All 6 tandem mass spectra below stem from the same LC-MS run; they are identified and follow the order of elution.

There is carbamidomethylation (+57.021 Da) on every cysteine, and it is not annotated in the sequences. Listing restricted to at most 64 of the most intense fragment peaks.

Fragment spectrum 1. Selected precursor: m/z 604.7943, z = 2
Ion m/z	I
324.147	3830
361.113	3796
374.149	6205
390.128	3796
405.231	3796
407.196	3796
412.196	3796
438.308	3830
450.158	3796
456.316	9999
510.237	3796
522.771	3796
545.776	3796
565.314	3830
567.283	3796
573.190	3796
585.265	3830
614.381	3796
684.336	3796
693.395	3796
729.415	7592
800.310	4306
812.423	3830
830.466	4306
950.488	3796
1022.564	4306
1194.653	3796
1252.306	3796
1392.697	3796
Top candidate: GSSM(ox)TDGTPLVK
P(correct): 0.90
Next best: n/a
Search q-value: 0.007; Protein's organism: Mus musculus
Fragment annotation: y4 456.316, y7 729.415, y8 830.466, y4-H2O 438.308, b4-H2O 361.113, y11-H2O 2+ 567.283, y6 614.381

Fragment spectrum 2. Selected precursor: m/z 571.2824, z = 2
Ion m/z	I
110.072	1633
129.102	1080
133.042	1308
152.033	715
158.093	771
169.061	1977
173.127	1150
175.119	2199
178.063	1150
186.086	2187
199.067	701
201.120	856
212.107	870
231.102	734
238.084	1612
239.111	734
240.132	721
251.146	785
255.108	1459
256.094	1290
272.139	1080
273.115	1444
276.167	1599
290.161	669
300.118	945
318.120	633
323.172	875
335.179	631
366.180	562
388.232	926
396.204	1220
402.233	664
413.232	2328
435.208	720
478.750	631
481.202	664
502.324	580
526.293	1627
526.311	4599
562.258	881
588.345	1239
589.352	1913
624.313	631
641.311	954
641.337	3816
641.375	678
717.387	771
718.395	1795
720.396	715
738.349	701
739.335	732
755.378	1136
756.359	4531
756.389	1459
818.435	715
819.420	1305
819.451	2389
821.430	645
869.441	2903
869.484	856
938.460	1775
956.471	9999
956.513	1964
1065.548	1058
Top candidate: GQSLDDLHTR
P(correct): 0.99
Next best: n/a
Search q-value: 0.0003; Protein's organism: Mus musculus
Fragment annotation: y8 956.471, y4 526.311, y6 756.359, y5 641.337, y7 869.441, y3 413.232, y1 175.119, b2 186.086, b2-NH3 169.061, y8-H2O 938.460, imm H 110.072, y2 276.167, b3-H2O 255.108, b3 273.115, b3-NH3 256.094, y3-NH3 396.204, a2 158.093, y6-NH3 739.335, y6-H2O 738.349, internal-DDLH 481.202, y8 2+ 478.750, y5-NH3 624.313, internal-DLH 366.180

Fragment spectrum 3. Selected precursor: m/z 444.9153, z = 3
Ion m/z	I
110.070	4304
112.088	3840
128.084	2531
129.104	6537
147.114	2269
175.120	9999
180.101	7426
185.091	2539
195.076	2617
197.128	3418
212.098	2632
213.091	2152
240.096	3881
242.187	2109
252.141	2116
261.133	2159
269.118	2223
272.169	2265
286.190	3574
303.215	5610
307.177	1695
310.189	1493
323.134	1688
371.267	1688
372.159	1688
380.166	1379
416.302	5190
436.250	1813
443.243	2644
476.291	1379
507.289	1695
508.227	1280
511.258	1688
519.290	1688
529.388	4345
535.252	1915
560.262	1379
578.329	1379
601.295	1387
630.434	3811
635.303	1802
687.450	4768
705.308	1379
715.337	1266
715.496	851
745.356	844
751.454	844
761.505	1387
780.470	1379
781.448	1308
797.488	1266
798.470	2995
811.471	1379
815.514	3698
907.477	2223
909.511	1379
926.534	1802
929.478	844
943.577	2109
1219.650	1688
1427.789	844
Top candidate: LM(ox)EQQGTLLKR
P(correct): 0.99
Next best: n/a
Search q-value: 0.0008
Fragment annotation: y1 175.120, y2 303.215, y3 416.302, y6 687.450, y4 529.388, imm R-NH3 112.088, y5 630.434, y7 815.514, y2-NH3 286.190, b2-CH4SO 197.128, b2 261.133, y8 943.577, y8-NH3 926.534, b3-H2O 372.159, y10 1219.650, y7-H2O 797.488

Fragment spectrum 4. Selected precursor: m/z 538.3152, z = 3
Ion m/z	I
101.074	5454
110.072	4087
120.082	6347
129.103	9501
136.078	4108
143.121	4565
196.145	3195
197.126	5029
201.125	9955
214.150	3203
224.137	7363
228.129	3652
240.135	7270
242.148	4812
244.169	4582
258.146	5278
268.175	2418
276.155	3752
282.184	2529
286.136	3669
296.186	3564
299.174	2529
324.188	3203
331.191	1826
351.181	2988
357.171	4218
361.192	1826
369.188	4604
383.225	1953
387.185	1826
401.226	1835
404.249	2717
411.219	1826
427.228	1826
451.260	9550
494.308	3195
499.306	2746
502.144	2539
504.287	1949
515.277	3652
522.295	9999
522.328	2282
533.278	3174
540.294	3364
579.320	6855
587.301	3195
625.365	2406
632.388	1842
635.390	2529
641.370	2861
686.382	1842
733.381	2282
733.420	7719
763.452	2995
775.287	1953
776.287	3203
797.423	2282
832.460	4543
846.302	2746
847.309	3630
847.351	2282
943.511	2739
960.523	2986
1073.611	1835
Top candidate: QLVQALQVSLEKEK
P(correct): 0.90
Next best: n/a
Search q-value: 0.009; Protein's organism: Mus musculus
Fragment annotation: b5-H2O 522.295, b4-H2O 451.260, y6 733.420, b2-H2O 224.137, y2-H2O 258.146, b2 242.148, y7 832.460, y2 276.155, y4-H2O 515.277, a2 214.150, b3-NH3 324.188, b7-H2O 763.452, y8 960.523, y8-NH3 943.511, y3 404.249, b6-H2O 635.390, y12 2+ 686.382, y9 1073.611, internal-EKE 387.185

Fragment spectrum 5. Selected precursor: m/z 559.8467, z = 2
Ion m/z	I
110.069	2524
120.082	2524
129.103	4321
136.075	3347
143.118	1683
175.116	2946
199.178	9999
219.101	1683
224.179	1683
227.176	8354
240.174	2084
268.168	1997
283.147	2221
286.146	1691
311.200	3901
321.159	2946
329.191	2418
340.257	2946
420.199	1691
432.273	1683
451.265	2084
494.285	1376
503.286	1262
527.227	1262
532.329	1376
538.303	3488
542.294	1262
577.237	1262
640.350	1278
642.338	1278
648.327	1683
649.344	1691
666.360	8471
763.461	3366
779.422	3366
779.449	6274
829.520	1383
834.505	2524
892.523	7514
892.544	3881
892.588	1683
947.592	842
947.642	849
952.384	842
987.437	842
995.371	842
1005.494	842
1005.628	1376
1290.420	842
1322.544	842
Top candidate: IILLQSIYR
P(correct): 0.99
Next best: n/a
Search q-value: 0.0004; Protein's organism: Mus musculus
Fragment annotation: a2 199.178, y5 666.360, b2 227.176, y7 892.523, y6 779.449, y4 538.303, imm Y 136.075, y1 175.116, y2-NH3 321.159, b3 340.257, y3 451.265, y8 1005.628

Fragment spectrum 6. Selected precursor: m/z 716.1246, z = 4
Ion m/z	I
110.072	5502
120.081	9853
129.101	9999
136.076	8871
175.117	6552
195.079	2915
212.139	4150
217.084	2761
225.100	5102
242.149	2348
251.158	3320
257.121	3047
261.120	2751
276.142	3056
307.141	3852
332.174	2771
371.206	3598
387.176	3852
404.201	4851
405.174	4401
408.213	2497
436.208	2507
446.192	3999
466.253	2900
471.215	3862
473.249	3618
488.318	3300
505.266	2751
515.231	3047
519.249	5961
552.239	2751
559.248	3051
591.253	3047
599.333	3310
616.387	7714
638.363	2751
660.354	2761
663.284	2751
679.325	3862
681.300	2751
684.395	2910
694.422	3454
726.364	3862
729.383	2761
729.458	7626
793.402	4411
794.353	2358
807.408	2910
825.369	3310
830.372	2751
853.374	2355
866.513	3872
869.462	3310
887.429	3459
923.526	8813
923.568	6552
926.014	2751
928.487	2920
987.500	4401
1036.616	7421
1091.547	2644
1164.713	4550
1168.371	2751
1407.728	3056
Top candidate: M(ox)KEQFLM(ox)AISDKDQQLGHLQSLLR
P(correct): 0.99
Next best: n/a
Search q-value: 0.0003; Protein's organism: Mus musculus
Fragment annotation: imm F 120.081, y8 923.526, y5 616.387, y6 729.458, y9 1036.616, y1 175.117, imm H 110.072, b6 793.402, b3 405.174, b2-CH4SO 212.139, y7 866.513, b3-H2O 387.176, y15 2+ 869.462, y4 488.318, b2 276.142, b4-H2O 515.231, y11-NH3 2+ 638.363, b5-NH3 663.284, y16 2+ 926.014

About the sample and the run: Sample origin: Mus musculus. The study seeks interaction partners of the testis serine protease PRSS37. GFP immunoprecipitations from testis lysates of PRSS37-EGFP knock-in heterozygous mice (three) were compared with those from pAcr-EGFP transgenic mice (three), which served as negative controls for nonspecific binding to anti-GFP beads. The sample: material: testis; genotype: pAcr-EGFP transgenic; extract: anti-GFP immunoprecipitation. Proteins were digested with trypsin. Recorded on TripleTOF 5600.